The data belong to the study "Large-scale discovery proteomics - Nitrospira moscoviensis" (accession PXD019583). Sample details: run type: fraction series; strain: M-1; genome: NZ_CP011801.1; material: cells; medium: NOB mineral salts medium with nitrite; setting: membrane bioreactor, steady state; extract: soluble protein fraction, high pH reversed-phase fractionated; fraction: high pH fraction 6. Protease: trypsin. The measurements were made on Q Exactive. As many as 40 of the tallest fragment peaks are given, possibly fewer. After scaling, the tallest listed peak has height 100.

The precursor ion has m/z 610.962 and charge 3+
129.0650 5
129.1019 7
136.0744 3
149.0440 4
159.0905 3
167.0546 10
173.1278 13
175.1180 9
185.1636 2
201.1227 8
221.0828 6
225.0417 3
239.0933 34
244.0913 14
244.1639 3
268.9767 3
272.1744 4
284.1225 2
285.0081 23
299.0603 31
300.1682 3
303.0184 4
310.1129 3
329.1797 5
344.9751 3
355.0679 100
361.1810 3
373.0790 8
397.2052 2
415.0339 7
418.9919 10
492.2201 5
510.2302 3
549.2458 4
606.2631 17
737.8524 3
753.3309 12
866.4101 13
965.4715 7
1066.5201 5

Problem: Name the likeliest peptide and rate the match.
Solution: AGDIVGDHTVLFGGMGER
Confidence: very strong, 99%

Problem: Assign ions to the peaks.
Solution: 175.1180: y1 +R | 361.1810: y3 +GE | 492.2201: y4 +M | 549.2458: y5 +G | 606.2631: y6 +G | 753.3309: y7 +F | 1066.5201: y10 +TVL | 737.8524: y14²⁺ | 129.0650: b2 +AG | 244.0913: b3 +D | 965.4715: b10 | 310.1129: int. GDH

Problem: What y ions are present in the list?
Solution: y1, y3, y4, y5, y6, y7, y10 and y14.

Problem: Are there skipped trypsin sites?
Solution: None.